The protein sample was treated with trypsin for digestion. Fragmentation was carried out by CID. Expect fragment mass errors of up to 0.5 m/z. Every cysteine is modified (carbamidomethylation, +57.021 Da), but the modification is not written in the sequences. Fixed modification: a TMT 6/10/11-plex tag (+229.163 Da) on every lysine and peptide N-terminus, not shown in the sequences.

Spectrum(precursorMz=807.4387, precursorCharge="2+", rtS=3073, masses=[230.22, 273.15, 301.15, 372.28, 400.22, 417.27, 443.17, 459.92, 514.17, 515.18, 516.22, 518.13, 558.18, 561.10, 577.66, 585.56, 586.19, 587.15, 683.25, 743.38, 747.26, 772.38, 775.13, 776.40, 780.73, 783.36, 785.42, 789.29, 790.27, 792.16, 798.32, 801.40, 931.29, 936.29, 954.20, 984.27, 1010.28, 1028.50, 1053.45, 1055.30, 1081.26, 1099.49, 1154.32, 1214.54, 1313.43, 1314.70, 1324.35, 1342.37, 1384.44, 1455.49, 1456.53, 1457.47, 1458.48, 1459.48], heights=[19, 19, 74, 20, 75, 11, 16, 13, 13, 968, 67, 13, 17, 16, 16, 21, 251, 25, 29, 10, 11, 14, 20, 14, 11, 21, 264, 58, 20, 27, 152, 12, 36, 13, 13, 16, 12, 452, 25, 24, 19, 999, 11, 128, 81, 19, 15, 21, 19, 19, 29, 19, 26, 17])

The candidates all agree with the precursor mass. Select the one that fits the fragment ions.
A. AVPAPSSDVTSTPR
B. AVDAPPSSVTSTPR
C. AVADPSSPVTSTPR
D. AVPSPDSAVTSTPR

Chosen: B (AVDAPPSSVTSTPR). Matched b and y ions stand at 11 for A, 19 for B, 15 for C and 11 for D.

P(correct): 99%
Fragment assignments:
301.15	b(1)
400.22	b(2)
515.18	b(3)
516.22	b(3) iso1
586.19	b(4)
587.15	b(4) iso1
683.25	b(5)
798.32	prec-H2O++
931.29	y(9)
1028.50	y(10)
1053.45	b(9)
1099.49	y(11)
1214.54	y(12)
1313.43	y(13)
1342.37	b(12)